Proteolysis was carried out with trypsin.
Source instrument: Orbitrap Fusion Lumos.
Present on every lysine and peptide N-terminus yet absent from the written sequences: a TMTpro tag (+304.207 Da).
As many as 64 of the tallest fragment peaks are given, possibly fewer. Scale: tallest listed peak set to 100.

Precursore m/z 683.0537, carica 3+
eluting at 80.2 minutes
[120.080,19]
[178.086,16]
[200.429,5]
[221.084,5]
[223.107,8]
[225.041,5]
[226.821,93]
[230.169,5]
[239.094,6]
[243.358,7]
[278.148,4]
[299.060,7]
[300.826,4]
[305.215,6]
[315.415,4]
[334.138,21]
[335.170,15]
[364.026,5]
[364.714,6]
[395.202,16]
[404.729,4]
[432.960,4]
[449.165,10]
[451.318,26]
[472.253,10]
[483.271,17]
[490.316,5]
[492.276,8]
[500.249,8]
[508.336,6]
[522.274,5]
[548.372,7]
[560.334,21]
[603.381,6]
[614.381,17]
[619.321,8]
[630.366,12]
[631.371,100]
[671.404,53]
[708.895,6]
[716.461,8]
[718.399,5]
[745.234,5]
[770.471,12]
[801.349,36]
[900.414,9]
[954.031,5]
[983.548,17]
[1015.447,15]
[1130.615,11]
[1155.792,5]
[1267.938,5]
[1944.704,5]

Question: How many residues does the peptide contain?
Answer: It has 14 residues.

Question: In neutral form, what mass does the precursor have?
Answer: The neutral mass is 2046.139 Da, from (m/z − 1.00728) × 3.

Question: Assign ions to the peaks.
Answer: 451.318 (y1), 614.381 (y2), 671.404 (y3), 770.471 (y4), 708.895 (y10++), 560.334 (b3), 631.371 (b4), 983.548 (b8), 1130.615 (b9), 603.381 (a4), 500.249 (PPTGF internal), 120.080 (immonium F), 305.215 (intact tag)

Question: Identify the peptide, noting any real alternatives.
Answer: PSAAPPTGFFVGYK
Match probability: 0.99